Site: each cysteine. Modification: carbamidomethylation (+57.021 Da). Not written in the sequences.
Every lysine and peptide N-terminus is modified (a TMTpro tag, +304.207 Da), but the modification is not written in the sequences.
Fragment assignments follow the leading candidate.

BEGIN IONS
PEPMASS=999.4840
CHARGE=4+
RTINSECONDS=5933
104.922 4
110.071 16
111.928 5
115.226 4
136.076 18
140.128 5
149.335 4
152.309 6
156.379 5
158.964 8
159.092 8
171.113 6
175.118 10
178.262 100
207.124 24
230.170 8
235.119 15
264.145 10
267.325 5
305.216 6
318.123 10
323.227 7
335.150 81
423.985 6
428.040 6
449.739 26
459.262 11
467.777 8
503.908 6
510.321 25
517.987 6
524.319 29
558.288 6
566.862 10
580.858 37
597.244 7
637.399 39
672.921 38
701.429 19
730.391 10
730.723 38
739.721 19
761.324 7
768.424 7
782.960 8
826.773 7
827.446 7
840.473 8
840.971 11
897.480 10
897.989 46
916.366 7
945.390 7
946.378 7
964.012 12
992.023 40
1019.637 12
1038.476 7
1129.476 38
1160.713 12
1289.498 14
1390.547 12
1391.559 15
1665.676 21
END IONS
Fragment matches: 175.12 -> y1+ +R; 335.15 -> y2+ +C; 597.24 -> y4+ +FD; 945.39 -> y7+ +ANY; 1129.48 -> y9+ +PS; 1289.50 -> y10+ +C; 1390.55 -> y11+ +T; 1665.68 -> y13+ +FQ; 467.78 -> b6++; 524.32 -> b7++ +L; 1160.71 -> b8+ +L; 580.86 -> b8++; 637.40 -> b9++ +I; 672.92 -> b10++ +A; 701.43 -> b11++ +G; 782.96 -> b12++ +Y; 840.47 -> b13++ +D; 897.99 -> b14++ +D; 992.02 -> b16++ +MG; 739.72 -> b18+++ +PH; 318.12 -> y2-NH3+; 459.26 -> b6-NH3++; 171.11 -> int GL; 207.12 -> int PH-CO; 235.12 -> int PH; 110.07 -> Imm-H; 136.08 -> Imm-Y; 305.22 -> intact tag; 840.97 -> b13++ iso1; 1391.56 -> y11+ iso1
Suggested sequence: RPYGVGLLIAGYDDMGPHIFQTCPSANYFDCR
Estimated confidence: very strong
Precursor error: +3.6 ppm; Matched intensity: 61%; Species: Mus musculus; Neutral mass: 3993.907 Da; Order not shown by the fragments: R1-G6, M15-G16, P17-H18, F20-Q21, P24-S25, A26-Y28, F29-D30

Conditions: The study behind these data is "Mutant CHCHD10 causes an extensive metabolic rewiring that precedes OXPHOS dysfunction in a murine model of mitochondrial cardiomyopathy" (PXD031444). Origin (species): Mus musculus. Experimental condition: material: heart. enzyme=trypsin. Instrument and fragmentation method: Orbitrap Fusion Lumos, HCD.